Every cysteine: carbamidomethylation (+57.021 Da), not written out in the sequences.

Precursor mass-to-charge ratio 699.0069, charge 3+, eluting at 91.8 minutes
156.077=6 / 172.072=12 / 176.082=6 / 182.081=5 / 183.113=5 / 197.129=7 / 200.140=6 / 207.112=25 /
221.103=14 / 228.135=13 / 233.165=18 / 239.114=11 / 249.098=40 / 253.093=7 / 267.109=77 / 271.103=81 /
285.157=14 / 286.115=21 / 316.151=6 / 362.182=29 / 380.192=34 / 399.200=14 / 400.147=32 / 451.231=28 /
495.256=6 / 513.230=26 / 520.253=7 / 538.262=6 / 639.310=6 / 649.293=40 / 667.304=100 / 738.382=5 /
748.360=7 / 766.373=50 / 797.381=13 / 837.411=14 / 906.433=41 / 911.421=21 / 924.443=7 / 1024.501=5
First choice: HEIASEVASFLNGNIIEHD (99%)
Matched intensity: 89%
Bonds covered: 14 of 18
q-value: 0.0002
Taxon: Saccharomyces cerevisiae
Termini: one end was not made by the enzyme
Annotation:
- b6, 667.304
- y2, 271.103
- b2, 267.109
- b7, 766.373
- b9-H2O, 906.433
- b6-H2O, 649.293
- b2-H2O, 249.098
- b3, 380.192
- y3, 400.147
- b3-H2O, 362.182
- b4, 451.231
- y4, 513.230
- y8, 911.421
- NGN internal, 286.115
- b8, 837.411
- LNGN internal, 399.200
- LNG internal, 285.157
- LN internal, 228.135
- y7, 797.381
- NG internal, 172.072
- a2, 239.114
- b7-H2O, 748.360
- b5-H2O, 520.253
- b9, 924.443
- y2-H2O, 253.093
- a6, 639.310
- b5, 538.262
- LN-CO internal, 200.140
- SEV internal, 316.151
- a7, 738.382
- y9, 1024.501

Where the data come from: The material is from Saccharomyces cerevisiae. Cells lysed by sonication in ProteaseMAX, reduced, alkylated, trypsin digested, desalted on Oasis HLB. Nano LC C18 (120 min gradient) on Q Exactive HF, DDA top 15. Sample conditions: medium: YPD. Digestion: trypsin. Instrument for these spectra: Q Exactive HF.